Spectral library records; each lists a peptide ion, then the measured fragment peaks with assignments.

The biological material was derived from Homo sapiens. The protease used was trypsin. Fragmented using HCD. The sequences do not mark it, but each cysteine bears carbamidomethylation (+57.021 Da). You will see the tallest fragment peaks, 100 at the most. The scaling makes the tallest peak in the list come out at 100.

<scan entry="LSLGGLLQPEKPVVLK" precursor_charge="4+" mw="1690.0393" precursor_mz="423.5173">
<productMz>101.072 102.056 110.072 115.087 118.087 120.081 129.103 130.065 130.087 131.118 132.081 136.076 143.118 144.081 147.113 157.097 157.134 159.092 169.134 170.060 171.113 173.129 175.119 183.113 183.149 187.087 193.098 197.129 199.108 199.181 201.124 210.025 211.144 212.021 215.139 216.114 225.124 227.103 228.134 231.150 240.135 241.191 242.150 244.108 249.123 258.145 260.197 265.155 269.187 277.676 296.197 297.156 311.699 313.224 315.165 321.229 328.700 339.239 341.219 351.209 355.197 358.214 359.266 365.217 368.242 369.207 372.203 373.213 382.244 383.234 387.218 393.212 400.256 405.226 409.281 410.240 428.250 435.272 455.293 475.289 486.308 496.312 510.316 510.812 513.342 523.325 541.336 555.387 582.340 585.373 603.386 617.348 618.365 650.384 662.353 683.482 729.411 763.464 812.527 909.576</productMz>
<intensity>24 7 11 5 38 100 81 7 26 8 20 25 9 7 40 7 5 5 6 6 5 25 13 5 8 11 7 14 14 8 13 80 13 71 6 25 5 15 20 4 11 5 8 15 4 7 19 18 6 6 22 17 6 6 7 5 10 10 9 7 6 11 8 5 4 10 6 5 4 4 23 5 9 10 6 21 14 4 32 5 14 6 7 11 9 12 8 24 25 4 32 5 6 6 4 12 14 5 9 11</intensity>
<ion>"imm. Q" "imm. E" "" "" "" "" "y1-H2O" "" "y1-NH3" "" "" "" "" "" "y1" "" "" "" "" "" "" "a2" "" "b2-H2O" "" "" "" "" "" "" "b2" "" "" "" "" "" "" "" "internal-LGG" "" "internal-SLG-H2O" "" "" "" "" "internal-SLG" "y2" "" "" "" "b3-H2O" "" "" "" "internal-SLGG" "" "" "" "internal-LGGL" "" "internal-PEK" "" "y3" "" "" "" "" "" "" "" "" "" "a5" "" "internal-PVVL" "b5-H2O" "b5" "" "y8^2" "" "" "" "y9-H2O^2" "y9-NH3^2" "a6" "b6-H2O" "b6" "y5" "" "" "" "" "" "internal-PEKPVV" "" "y6" "" "" "y7" "y8"</ion>
</scan>
Estimated confidence: confident, 99%

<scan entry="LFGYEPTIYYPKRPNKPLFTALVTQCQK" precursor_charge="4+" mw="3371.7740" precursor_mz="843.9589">
<productMz>102.056 120.082 129.103 136.077 147.114 171.114 181.098 190.054 193.098 199.109 201.124 221.094 229.119 233.166 258.146 261.161 293.114 294.182 312.195 318.183 350.136 368.162 435.203 453.252 463.220 469.214 493.784 497.205 500.262 529.296 582.295 599.347 610.294 613.848 643.308 655.365 664.306 679.888 724.366 763.381 776.427 777.439 818.441 856.143 876.473 877.460 889.817 916.167 916.513 916.831 921.848 945.030 947.507 952.146 953.518 958.857 959.190 964.868 965.193 965.844 967.530 986.560 1001.558 1019.551 1023.559 1032.206 1038.214 1038.546 1048.546 1051.108 1057.594 1058.580 1063.601 1087.246 1101.619 1115.626 1119.587 1127.611 1143.626 1145.131 1145.638 1146.120 1152.157 1152.633 1176.634 1195.623 1196.599 1204.661 1205.640 1225.661 1226.680 1228.160 1249.668 1283.702 1305.712 1333.720 1339.708 1382.262 1404.771 1405.748</productMz>
<intensity>2 80 18 28 3 4 6 3 19 7 9 17 12 100 6 41 5 5 3 26 10 7 7 12 5 3 10 8 5 5 7 3 7 2 2 5 16 2 5 14 3 5 5 4 9 3 3 7 9 7 74 3 9 2 3 4 17 14 28 16 3 44 8 10 2 4 44 95 9 5 16 5 20 9 4 3 5 5 5 9 19 12 8 8 5 2 5 12 7 5 22 11 3 4 14 3 2 11 3 7</intensity>
<ion>"imm. E" "imm. F" "y1-H2O" "imm. Y" "y1" "internal-PT-CO" "internal-PT-H2O" "" "internal-GY-CO" "internal-PT" "internal-VT" "internal-GY" "" "a2" "y2-NH3" "b2" "internal-YE" "internal-PTI-H2O" "internal-PTI" "b3" "internal-GYE" "internal-FGY" "y3" "" "" "" "" "internal-FGYE" "" "" "a5" "" "b5" "" "" "" "y5" "" "" "y6" "" "" "" "" "y7" "" "" "" "" "" "y23^3" "" "y8" "" "" "" "" "y24^3" "" "" "" "" "" "" "" "" "y26^3" "y26^3 iso1" "y9" "" "" "" "y18^2" "y27^3" "" "" "" "" "" "y19^2" "y19^2 iso1" "" "" "" "" "y10" "" "b20-H2O^2" "" "" "y20^2" "" "" "" "b22^2" "y22^2" "" "y23^2" "" "y12"</ion>
</scan>
Estimated confidence: confident, 99%

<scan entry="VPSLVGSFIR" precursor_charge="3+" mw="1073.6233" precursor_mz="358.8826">
<productMz>120.081 132.082 139.087 144.081 156.114 157.098 167.082 169.134 172.076 173.129 175.119 185.093 185.129 185.165 189.102 197.129 201.124 213.161 224.140 246.124 252.172 266.151 271.177 274.120 280.166 281.163 284.161 288.204 298.177 300.192 319.856 321.685 330.696 341.020 345.192 351.240 369.251 371.220 379.235 397.246 435.272 447.274 454.267 468.320 471.291 479.281 496.314 504.294 514.278 522.306 543.307 544.291 561.316 579.327 630.375 642.372 660.385 670.360 678.396 773.469 791.475 842.498 843.490 860.502 870.486 878.509</productMz>
<intensity>2 2 1 1 1 15 15 10 7 33 17 27 3 4 4 7 14 2 1 6 2 5 3 2 30 9 3 48 29 1 20 9 2 2 2 3 22 1 8 26 5 1 1 1 1 14 2 2 5 2 1 4 100 9 2 3 78 3 4 35 1 2 2 34 6 1</intensity>
<ion>"imm. F" "" "" "" "" "internal-VG" "internal-PS-H2O" "a2" "" "internal-SL-CO" "y1" "internal-PS" "" "internal-LV-CO" "" "b2" "internal-SL" "internal-LV" "" "" "" "b3-H2O" "y2-NH3" "" "internal-PSL-H2O" "y5-H2O^2" "b3" "y2" "internal-PSL" "internal-SLV" "" "" "y6-H2O^2" "" "" "" "a4" "" "b4-H2O" "b4" "y3" "" "internal-PSLVG" "a5" "" "y9-H2O^2" "b5" "y4-H2O" "" "y4" "" "" "y5-H2O" "y5" "" "" "y6-H2O" "" "y6" "y7-H2O" "y7" "" "" "y8-H2O" "" "y8"</ion>
</scan>
Estimated confidence: confident, 99%

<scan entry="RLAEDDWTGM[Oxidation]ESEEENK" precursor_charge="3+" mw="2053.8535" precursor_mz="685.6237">
<productMz>124.039 129.102 130.065 130.086 141.065 147.112 157.133 159.091 175.118 185.127 187.086 188.037 205.063 217.081 226.118 244.128 261.155 270.191 277.084 306.111 312.165 329.191 334.104 341.228 360.100 372.188 390.197 421.136 426.695 429.707 435.699 443.704 450.285 470.270 474.196 488.187 494.226 497.193 501.233 502.710 506.200 513.734 519.241 522.732 571.318 580.760 585.237 585.303 587.257 612.757 630.272 631.280 648.280 658.287 658.613 663.279 664.290 669.315 679.622 700.324 735.313 756.325 769.341 804.384 813.834 814.374 830.387 840.383 846.344 858.396 864.356 871.348 886.403 891.410 903.871 922.392 926.859 935.871 939.395 943.425 947.387 954.405 959.458 969.443 970.434 971.392 987.448 1004.411 1011.390 1020.452 1044.468 1050.405 1068.411 1105.462 1160.511 1169.463 1170.450 1191.506 1224.523 1325.552</productMz>
<intensity>7 15 68 4 4 6 13 45 4 11 5 6 7 4 7 4 22 2 6 4 5 14 8 4 4 8 8 4 2 9 2 4 9 10 3 4 5 2 4 8 8 12 14 4 14 4 2 15 4 8 2 6 13 6 7 10 14 6 4 100 46 9 4 2 6 6 4 19 10 22 37 7 51 6 6 4 6 11 4 6 7 10 7 10 5 6 30 22 11 6 25 5 45 6 5 12 6 4 3 4</intensity>
<ion>"" "y1-H2O" "" "y1-NH3" "" "y1" "internal-LA-CO" "imm. W" "" "internal-LA" "y3-NH3^2" "" "internal-GM[Oxidation]" "internal-ES" "" "y2-NH3" "y2" "b2" "internal-M[Oxidation]E" "internal-TGM[Oxidation]" "" "" "internal-GM[Oxidation]E" "b3" "internal-EDD" "y3-H2O" "y3" "internal-GM[Oxidation]ES" "" "" "" "b7^2" "" "b4" "y8-CH4SO^2" "" "b8^2" "y8-H2O^2" "y4-H2O" "" "y8^2" "b9-H2O^2" "y4" "" "" "" "y10^2" "" "b10-H2O^2" "" "y5-H2O" "" "y5" "" "" "" "parent-CH4SO^3" "" "parent-H2O^3" "b6" "y6" "" "" "" "" "" "" "" "y7-H2O" "" "y7" "" "b7" "" "" "" "" "" "" "" "y8-CH4SO" "" "a8" "b8-H2O" "" "" "b8" "y9-CH4SO" "y8" "" "b9" "y9-H2O" "y9" "y10-CH4SO" "" "y10" "" "b10" "" ""</ion>
</scan>
Estimated confidence: confident, 99%